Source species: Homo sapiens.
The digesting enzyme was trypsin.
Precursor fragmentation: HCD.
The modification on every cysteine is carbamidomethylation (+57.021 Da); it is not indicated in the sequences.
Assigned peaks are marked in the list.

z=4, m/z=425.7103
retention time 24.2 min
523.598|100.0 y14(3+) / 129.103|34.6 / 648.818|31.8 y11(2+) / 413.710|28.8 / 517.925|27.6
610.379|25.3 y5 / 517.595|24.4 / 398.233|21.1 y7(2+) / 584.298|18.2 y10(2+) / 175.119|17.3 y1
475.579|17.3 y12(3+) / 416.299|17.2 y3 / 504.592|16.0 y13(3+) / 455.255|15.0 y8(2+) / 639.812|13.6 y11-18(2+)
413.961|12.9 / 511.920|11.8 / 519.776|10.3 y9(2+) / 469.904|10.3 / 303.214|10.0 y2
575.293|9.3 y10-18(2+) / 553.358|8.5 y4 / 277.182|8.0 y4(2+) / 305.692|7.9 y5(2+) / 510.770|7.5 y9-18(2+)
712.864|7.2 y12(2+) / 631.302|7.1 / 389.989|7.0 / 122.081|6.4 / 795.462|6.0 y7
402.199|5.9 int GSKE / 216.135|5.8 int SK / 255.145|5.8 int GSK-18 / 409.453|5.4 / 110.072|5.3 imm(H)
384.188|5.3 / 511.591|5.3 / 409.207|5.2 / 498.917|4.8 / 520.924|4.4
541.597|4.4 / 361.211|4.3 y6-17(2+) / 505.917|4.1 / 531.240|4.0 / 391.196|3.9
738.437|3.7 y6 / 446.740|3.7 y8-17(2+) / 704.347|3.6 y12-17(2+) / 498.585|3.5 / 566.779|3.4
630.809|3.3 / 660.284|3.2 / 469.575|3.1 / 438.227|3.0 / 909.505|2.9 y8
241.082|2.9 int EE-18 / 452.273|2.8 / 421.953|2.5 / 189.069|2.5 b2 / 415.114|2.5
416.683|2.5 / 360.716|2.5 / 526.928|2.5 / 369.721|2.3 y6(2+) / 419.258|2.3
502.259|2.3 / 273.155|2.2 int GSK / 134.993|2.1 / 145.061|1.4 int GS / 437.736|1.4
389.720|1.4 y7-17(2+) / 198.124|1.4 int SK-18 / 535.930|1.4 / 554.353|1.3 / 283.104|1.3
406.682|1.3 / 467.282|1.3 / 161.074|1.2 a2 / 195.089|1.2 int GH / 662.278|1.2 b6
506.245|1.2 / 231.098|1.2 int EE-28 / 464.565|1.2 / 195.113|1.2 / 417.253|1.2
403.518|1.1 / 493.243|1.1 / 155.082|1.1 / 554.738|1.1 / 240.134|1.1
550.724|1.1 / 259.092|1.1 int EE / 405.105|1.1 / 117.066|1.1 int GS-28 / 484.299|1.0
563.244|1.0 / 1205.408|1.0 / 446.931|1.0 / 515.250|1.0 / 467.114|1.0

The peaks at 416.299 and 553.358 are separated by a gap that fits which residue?
Gap of 137.059 observed, consistent with residue mass 137.059 for histidine (H).

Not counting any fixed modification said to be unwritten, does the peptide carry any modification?
Negative.

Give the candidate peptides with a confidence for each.
1. MGSKEEENGQGHLKR (prob. 99%)